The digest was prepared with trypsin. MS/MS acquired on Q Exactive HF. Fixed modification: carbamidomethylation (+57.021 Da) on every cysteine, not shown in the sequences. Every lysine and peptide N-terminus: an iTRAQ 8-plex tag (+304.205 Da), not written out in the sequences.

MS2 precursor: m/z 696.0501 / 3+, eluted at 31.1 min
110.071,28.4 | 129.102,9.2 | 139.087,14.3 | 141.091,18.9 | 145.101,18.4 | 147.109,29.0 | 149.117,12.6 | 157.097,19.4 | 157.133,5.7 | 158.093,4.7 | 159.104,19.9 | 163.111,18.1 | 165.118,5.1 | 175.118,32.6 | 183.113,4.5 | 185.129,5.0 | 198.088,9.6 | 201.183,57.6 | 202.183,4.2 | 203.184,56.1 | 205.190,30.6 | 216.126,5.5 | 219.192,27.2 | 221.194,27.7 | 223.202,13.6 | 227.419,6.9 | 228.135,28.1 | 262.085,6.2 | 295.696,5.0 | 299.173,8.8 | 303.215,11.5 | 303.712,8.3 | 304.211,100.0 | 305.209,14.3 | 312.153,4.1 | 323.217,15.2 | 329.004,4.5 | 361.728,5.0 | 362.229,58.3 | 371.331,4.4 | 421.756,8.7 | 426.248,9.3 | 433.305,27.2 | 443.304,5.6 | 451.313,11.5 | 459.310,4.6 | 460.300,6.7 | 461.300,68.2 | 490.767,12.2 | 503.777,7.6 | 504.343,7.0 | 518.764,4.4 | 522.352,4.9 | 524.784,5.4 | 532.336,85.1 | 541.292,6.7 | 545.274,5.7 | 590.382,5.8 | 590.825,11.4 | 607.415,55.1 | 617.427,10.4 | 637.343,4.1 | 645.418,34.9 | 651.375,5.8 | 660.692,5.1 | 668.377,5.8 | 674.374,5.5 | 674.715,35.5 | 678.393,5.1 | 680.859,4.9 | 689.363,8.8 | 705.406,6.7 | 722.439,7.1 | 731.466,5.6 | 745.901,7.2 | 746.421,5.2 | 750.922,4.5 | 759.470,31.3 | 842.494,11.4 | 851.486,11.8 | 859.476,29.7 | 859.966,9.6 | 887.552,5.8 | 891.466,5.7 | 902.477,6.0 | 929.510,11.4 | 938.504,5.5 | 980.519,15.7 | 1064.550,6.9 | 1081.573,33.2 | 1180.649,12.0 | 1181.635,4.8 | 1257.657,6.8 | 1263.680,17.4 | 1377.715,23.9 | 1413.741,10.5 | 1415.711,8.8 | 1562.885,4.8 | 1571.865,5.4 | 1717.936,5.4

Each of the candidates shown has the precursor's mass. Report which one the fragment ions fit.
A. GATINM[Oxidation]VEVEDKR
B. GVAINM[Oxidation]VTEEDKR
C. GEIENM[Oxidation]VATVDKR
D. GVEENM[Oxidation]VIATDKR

B, namely GVAINM[Oxidation]VTEEDKR. The counts of b and y ions that match are 8 for A, 18 for B, 6 for C and 8 for D.

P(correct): 99%
Peak assignments: 175.118 -> y1 | 607.415 -> y2 | 304.211 -> y2(2+) | 722.439 -> y3 | 361.728 -> y3(2+) | 851.486 -> y4 | 426.248 -> y4(2+) | 980.519 -> y5 | 490.767 -> y5(2+) | 1081.573 -> y6 | 541.292 -> y6(2+) | 1180.649 -> y7 | 590.825 -> y7(2+) | 362.229 -> b1 | 461.300 -> b2 | 532.336 -> b3 | 645.418 -> b4 | 759.470 -> b5 | 158.093 -> y1-NH3 | 590.382 -> y2-NH3 | 295.696 -> y2-NH3(2+) | 705.406 -> y3-NH3 | 1064.550 -> y6-NH3 | 1263.680 -> y8-CH4SO | 1377.715 -> y9-CH4SO | 842.494 -> b6-CH4SO | 433.305 -> a2 | 504.343 -> a3 | 617.427 -> a4 | 731.466 -> a5 | 674.715 -> precursor-CH4SO(3+) | 157.133 -> internal AI-CO | 185.129 -> internal AI | 228.135 -> internal IN | 262.085 -> internal NM[Oxidation] | 305.209 -> whole tag